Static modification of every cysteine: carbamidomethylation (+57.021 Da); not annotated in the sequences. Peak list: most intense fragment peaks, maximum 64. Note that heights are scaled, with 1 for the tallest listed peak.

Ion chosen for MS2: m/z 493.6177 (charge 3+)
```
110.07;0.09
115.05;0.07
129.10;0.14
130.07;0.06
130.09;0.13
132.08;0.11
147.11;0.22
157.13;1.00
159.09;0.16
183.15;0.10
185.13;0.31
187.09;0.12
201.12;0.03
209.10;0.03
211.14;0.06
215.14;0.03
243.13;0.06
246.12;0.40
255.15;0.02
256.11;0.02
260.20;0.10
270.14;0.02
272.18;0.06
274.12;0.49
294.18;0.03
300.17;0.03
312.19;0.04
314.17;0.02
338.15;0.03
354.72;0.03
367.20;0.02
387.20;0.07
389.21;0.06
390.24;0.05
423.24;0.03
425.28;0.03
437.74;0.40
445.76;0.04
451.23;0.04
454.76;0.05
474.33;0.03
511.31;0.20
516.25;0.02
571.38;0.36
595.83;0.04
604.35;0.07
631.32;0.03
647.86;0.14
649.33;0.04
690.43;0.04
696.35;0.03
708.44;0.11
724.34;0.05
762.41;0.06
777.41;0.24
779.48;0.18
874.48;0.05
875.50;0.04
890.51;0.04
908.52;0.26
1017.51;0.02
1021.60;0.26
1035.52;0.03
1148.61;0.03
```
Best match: ALSWLEAHPTILK
Certainty: firm, 99%
Could also be: none
PTMs: none
Precursor mass error: +1.3 ppm
Explained intensity: 76%
Backbone bonds with an ion: 10 of 12
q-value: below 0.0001
Protein: Glutamate--cysteine ligase (gshA, Q7N7A4)
Organism: Photorhabdus laumondii
Assignments:
- imm(H), 110.07
- y(1)-18, 129.10
- y(1)-17, 130.09
- y(1), 147.11
- a(2), 157.13
- imm(W), 159.09
- b(2), 185.13
- internal LS, 201.12
- internal AH, 209.10
- internal TI, 215.14
- internal LE, 243.13
- internal SW-28, 246.12
- internal SW-18, 256.11
- y(2), 260.20
- internal WL-28, 272.18
- internal SW, 274.12
- internal PTI-18, 294.18
- internal WL, 300.17
- internal PTI, 312.19
- internal LEA, 314.17
- internal EAH, 338.15
- y(6)(2+), 354.72
- internal LSW, 387.20
- y(7)(2+), 390.24
- internal PTIL, 425.28
- y(8)-18(2+), 445.76
- internal LEAH, 451.23
- y(8)(2+), 454.76
- y(4), 474.33
- y(9)(2+), 511.31
- internal SWLE, 516.25
- y(5), 571.38
- y(10)-17(2+), 595.83
- y(10)(2+), 604.35
- y(11)(2+), 647.86
- y(6)-18, 690.43
- y(6), 708.44
- y(7), 779.48
- y(8)-18, 890.51
- y(8), 908.52
- y(9), 1021.60

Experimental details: This one is from Photorhabdus laumondii. Digestion was done with trypsin. Mass spectrometer: Q Exactive.